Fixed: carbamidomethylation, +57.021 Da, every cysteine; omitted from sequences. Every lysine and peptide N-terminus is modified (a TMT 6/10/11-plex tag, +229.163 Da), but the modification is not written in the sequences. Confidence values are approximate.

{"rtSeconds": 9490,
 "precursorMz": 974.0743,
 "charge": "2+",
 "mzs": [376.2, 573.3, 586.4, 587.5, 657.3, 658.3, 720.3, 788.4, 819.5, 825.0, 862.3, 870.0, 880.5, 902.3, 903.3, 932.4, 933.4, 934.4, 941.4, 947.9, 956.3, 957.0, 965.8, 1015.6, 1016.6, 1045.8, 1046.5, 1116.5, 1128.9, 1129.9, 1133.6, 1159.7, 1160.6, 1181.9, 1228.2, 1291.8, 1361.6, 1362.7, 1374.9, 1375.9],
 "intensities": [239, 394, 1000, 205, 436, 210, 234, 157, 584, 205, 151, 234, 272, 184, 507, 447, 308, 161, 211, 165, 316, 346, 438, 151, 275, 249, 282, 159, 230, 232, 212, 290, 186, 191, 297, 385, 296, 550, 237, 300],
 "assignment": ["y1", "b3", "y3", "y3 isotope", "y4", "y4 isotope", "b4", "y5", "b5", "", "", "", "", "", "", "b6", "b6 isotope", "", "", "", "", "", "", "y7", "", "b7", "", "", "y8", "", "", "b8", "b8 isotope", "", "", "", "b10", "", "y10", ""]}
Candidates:
- EVDFVLLNMAPLK [99%]
Elemental formula: C85[13C]8H153N17[15N]2O23S
Monoisotopic mass: 1946.1317 Da
Share of listed intensity explained: 49%
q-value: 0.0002
Taxon: Paratrimastix pyriformis
Measured neutral mass: 1946.134 Da

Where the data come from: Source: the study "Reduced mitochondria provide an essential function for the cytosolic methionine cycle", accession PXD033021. Sample species: Paratrimastix pyriformis. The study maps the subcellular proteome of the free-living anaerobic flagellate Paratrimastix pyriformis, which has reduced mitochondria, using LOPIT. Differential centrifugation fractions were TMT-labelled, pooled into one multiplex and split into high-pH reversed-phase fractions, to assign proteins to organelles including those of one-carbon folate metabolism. Sample conditions: material: cells; tmt channels: differential centrifugation subcellular fractions (LOPIT). Digestion enzyme: trypsin. Setup: Orbitrap Fusion, CID. The fragment scans are low resolution (about ±0.5 m/z).